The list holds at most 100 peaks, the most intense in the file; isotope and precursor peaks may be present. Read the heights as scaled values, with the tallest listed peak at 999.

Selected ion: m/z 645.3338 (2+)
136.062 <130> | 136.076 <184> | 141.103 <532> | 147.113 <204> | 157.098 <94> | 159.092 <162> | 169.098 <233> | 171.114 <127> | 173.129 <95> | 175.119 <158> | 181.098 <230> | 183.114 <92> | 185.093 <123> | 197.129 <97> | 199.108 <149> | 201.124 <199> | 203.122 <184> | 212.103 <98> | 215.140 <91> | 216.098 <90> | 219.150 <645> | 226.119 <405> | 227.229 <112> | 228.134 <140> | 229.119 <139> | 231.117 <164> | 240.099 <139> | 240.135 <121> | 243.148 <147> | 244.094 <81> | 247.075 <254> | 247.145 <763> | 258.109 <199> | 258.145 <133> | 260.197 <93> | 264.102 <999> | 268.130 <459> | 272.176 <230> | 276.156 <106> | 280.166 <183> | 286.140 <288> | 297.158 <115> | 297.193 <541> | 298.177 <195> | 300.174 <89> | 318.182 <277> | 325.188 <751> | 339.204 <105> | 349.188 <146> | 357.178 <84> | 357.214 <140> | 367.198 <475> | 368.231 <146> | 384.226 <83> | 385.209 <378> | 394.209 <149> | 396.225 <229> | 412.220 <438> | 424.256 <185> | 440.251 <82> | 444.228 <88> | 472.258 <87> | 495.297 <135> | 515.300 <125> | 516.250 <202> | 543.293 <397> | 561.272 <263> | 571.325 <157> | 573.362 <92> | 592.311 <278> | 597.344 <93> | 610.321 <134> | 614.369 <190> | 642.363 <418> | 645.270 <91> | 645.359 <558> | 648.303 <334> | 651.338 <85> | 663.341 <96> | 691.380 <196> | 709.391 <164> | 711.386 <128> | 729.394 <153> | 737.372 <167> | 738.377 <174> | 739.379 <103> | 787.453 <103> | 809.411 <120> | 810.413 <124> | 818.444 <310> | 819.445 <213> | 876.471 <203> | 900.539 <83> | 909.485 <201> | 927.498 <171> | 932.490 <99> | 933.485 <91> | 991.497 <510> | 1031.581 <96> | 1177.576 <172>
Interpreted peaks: 219.150 = a2 | 226.119 = int(PAG) | 228.134 = int(AGV) | 240.135 = int(APA) | 247.075 = y2-NH3 | 247.145 = b2 | 264.102 = y2 | 268.130 = int(SPT-H2O) | 280.166 = int(PTV-H2O) | 286.140 = int(SPT) | 297.158 = int(APAG) | 298.177 = int(PTV) | 300.174 = b3-H2O | 318.182 = b3 | 325.188 = int(PAGV) | 385.209 = int(VSPT) | 412.220 = int(PAGVS) | 515.300 = a6 | 543.293 = b6 | 561.272 = y5 | 614.369 = a7 | 642.363 = b7 | 648.303 = y6 | 711.386 = b8-H2O | 729.394 = b8 | 909.485 = b10-H2O | 927.498 = b10
Best candidate: VFAPAGVSPTVMN (99%)
Explained intensity: 42%
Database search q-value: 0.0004
Peptide ends: one end was not made by the enzyme

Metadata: Sample from Danio rerio. The enzyme used for digestion was trypsin. Fragmentation technique: HCD.